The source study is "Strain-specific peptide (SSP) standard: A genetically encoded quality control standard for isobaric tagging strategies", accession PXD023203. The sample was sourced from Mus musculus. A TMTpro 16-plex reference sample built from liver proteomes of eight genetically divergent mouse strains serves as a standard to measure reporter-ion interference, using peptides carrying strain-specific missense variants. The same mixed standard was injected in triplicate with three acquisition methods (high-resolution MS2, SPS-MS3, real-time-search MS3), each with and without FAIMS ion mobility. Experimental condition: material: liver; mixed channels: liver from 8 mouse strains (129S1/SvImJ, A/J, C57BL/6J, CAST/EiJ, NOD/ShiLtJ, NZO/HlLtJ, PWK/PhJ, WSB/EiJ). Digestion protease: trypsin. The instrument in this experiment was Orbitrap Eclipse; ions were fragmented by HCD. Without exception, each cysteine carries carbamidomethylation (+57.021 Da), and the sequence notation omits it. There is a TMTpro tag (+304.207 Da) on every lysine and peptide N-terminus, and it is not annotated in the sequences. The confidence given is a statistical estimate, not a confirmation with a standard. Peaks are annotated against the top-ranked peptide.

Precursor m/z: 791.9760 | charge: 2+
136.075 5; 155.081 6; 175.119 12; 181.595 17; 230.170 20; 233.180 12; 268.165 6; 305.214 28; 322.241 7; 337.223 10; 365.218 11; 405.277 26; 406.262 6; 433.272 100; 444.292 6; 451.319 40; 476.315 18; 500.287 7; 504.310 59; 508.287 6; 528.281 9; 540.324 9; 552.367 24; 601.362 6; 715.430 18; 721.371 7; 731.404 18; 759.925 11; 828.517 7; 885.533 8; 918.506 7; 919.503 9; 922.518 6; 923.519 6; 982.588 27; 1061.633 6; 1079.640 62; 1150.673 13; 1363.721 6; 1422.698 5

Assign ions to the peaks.
  136.075 immonium Y
  155.081 int PG
  268.165 int PGL
  305.214 tag ion
  365.218 int PPGL
  405.277 a1
  433.272 b1
  451.319 y1
  476.315 a2
  504.310 b2
  528.281 int PPGLY
  540.324 y7^2
  552.367 y2
  601.362 b3
  715.430 y3
  828.517 y4
  885.533 y5
  982.588 y6
  1061.633 y7-18
  1079.640 y7
  1150.673 y8

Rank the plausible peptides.
QAPPGLYTK
Assignment confidence: 0.99
Other contenders: none found

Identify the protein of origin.
Argininosuccinate synthase (Ass1, P16460), residues 201 to 209.